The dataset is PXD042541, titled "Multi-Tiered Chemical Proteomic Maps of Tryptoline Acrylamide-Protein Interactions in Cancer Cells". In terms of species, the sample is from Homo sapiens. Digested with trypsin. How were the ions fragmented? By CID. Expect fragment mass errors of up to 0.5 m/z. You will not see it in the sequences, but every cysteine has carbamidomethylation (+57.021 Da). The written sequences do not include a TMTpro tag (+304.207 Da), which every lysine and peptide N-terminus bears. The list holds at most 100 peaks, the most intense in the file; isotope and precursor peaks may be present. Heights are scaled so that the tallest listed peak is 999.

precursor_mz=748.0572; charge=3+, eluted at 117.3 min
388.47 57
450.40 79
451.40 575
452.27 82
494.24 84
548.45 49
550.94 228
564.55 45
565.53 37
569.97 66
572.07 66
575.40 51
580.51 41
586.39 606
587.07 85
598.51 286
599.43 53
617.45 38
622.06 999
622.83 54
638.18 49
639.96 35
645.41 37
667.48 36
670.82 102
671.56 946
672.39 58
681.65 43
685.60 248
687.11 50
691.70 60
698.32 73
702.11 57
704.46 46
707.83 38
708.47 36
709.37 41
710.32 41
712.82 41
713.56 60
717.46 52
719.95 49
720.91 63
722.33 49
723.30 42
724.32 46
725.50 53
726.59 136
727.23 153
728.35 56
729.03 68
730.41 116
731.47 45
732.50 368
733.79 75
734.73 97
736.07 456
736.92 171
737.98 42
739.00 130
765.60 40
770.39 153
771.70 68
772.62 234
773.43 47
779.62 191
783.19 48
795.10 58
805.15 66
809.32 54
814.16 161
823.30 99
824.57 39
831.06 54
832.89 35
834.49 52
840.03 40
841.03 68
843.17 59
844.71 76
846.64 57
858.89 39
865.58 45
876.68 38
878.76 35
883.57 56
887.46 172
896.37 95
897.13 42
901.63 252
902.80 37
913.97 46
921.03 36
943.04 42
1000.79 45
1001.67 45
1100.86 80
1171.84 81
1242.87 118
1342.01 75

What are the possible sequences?
* DFQEYLAAVESSM(ox)K | 99%

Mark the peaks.
451.40 → y1
598.51 → y2
685.60 → y3
772.62 → y4
901.63 → y5
1000.79 → y6
824.57 → b4
1100.86 → b6
550.94 → b6++
1171.84 → b7
586.39 → b7++
1242.87 → b8
622.06 → b8++
1342.01 → b9
671.56 → b9++
736.07 → b10++
779.62 → b11++
823.30 → b12++
727.23 → b10-H2O++
814.16 → b12-H2O++
452.27 → y1 isotope
599.43 → y2 isotope
773.43 → y4 isotope
902.80 → y5 isotope

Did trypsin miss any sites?
No.

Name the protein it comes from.
Nesprin-2 (SYNE2, Q8WXH0), residues 2524 to 2537.